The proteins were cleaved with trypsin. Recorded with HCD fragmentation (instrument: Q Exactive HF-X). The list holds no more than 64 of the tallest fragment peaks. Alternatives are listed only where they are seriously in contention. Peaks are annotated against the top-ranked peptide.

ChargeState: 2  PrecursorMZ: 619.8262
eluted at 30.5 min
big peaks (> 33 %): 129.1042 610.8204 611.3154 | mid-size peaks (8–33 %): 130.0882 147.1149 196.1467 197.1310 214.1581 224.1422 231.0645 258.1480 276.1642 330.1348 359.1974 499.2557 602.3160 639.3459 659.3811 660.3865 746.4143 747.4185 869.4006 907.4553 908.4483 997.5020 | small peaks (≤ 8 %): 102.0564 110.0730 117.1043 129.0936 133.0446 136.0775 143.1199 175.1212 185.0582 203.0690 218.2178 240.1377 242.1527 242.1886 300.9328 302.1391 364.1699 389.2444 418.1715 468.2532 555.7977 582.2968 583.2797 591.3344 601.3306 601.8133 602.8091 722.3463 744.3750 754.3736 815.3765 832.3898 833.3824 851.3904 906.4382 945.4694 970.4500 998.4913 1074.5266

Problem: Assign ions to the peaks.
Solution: 147.1149 is y1 +K | 276.1642 is y2 +E | 389.2444 is y3 +I | 639.3459 is y5 +SY | 754.3736 is y6 +D | 869.4006 is y7 +D | 997.5020 is y8 +K | 499.2557 is y8(2+) | 555.7977 is y9(2+) +L | 242.1527 is b2 +QL | 129.1042 is y1-H2O | 130.0882 is y1-NH3 | 258.1480 is y2-H2O | 851.3904 is y7-H2O | 224.1422 is b2-H2O | 468.2532 is b4-NH3 | 582.2968 is b5-H2O | 583.2797 is b5-NH3 | 832.3898 is b7-H2O | 833.3824 is b7-NH3 | 945.4694 is b8-H2O | 1074.5266 is b9-H2O | 214.1581 is a2 | 610.8204 is parent-H2O(2+) | 611.3154 is parent-NH3(2+) | 185.0582 is DS-H2O internal | 203.0690 is DS internal | 231.0645 is DD internal | 242.1886 is LK internal | 102.0564 is immonium E | 136.0775 is immonium Y

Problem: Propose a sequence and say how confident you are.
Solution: QLKDDSYIEK (confident)

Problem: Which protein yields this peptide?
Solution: Septum formation initiator family protein (RAK27_04205, A0AAW9JRC5, Carnobacterium maltaromaticum), residues 94 to 103.

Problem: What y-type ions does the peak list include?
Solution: y1, y2, y3, y5, y6, y7, y8 and y9.